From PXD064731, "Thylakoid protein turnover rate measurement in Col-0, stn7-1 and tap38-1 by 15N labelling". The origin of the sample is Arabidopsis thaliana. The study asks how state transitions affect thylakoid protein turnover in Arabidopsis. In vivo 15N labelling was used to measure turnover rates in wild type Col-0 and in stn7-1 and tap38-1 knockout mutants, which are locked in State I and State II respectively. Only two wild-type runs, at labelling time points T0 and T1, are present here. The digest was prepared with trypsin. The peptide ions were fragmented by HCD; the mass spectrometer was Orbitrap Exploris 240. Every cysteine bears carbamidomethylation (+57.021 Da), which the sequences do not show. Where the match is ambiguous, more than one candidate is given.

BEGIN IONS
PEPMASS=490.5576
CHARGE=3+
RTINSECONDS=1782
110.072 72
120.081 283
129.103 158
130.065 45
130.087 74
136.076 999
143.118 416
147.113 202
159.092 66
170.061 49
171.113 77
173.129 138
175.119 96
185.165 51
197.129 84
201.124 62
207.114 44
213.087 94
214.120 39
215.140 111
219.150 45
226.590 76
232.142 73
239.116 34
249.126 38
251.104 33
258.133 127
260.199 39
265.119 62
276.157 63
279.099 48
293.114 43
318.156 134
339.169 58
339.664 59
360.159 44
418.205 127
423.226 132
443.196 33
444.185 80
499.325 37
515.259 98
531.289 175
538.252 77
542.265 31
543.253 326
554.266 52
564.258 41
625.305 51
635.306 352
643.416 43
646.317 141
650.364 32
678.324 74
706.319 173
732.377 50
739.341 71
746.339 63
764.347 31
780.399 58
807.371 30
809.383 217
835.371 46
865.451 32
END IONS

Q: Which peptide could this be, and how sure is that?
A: N(deam)RDGVYEPDFEK
Conf.: 98%

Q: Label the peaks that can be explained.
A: y1+ = 147.113, y2+ = 276.157, y3+ = 423.226, y4+ = 538.252, y5+ = 635.306, y5++ = 318.156, y6+ = 764.347, b4+ = 444.185, b5+ = 543.253, b6+ = 706.319, y1-H2O+ = 129.103, y1-NH3+ = 130.087, y6-H2O+ = 746.339, a5+ = 515.259, a6+ = 678.324, internal PD = 213.087, internal YE-CO = 265.119, internal YE = 293.114, internal PDF = 360.159, imm. F = 120.081, imm. Y = 136.076